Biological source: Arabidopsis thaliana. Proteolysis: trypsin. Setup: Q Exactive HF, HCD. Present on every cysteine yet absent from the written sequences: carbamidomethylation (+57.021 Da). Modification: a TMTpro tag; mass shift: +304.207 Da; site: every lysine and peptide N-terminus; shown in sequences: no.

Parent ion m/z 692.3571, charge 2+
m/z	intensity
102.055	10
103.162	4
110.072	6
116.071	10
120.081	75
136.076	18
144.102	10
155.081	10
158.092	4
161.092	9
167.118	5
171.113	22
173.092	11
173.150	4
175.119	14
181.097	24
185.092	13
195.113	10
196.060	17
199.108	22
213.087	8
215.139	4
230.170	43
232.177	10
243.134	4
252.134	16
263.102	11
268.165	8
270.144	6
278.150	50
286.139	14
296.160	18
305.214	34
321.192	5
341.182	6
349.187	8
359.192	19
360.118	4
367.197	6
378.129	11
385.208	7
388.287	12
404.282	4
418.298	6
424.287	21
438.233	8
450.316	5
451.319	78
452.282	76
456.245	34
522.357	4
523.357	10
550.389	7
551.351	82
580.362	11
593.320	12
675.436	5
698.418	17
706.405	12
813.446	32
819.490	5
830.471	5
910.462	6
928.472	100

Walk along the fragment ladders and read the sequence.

A neutral mass of 1382.700 Da follows from the precursor at m/z 692.3571 with charge 2+.

y ions in order from the C-terminus, measured from water plus a proton (19.018):
y2 161.092: +142.074 = a mass that would fit A + A
y4 359.192: +198.100 = maybe P + T; order not shown
y5 456.245: +97.053 = P
From the last y ion up to MH+: 927.46 = residues not identified by this step

b ladder, starting at 1.007 for a proton, read from the N-terminus:
b1 452.282: +451.275 = F with the terminal +304.21
b2 551.351: +99.069 = V
b3 698.418: +147.067 = F
b4 813.446: +115.028 = D
b5 928.472: +115.026 = D

These singly charged ions give only part of the sequence: FVFDDP[198.100][142.074].

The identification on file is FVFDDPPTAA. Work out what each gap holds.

198.100 = PT (calculated 198.100)
142.074 = AA (calculated 142.074)
Calculated mass 1382.704 Da; observed 1382.700 Da.

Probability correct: 99%
Peaks accounted for: b5 at 928.472, b2 at 551.351, b1 at 452.282, imm(F) at 120.081, internal-PPT-H2O at 278.150, cleaved tag at 305.214, y5 at 456.245, b4 at 813.446, internal-PT-H2O at 181.097, internal-PT at 199.108, internal-PT-CO at 171.113, a1 at 424.287, y4 at 359.192, internal-PPT at 296.160, b3 at 698.418, internal-PTA-H2O at 252.134, internal-DP-CO at 185.092, internal-FDD at 378.129, internal-TA at 173.092, internal-FD at 263.102, internal-TA-H2O at 155.081, a2 at 523.357, internal-PP at 195.113, y2 at 161.092, internal-DP at 213.087, y5-H2O at 438.233, b5-H2O at 910.462, y4-H2O at 341.182, internal-PPTA at 367.197, internal-PTA at 270.144, internal-PP-CO at 167.118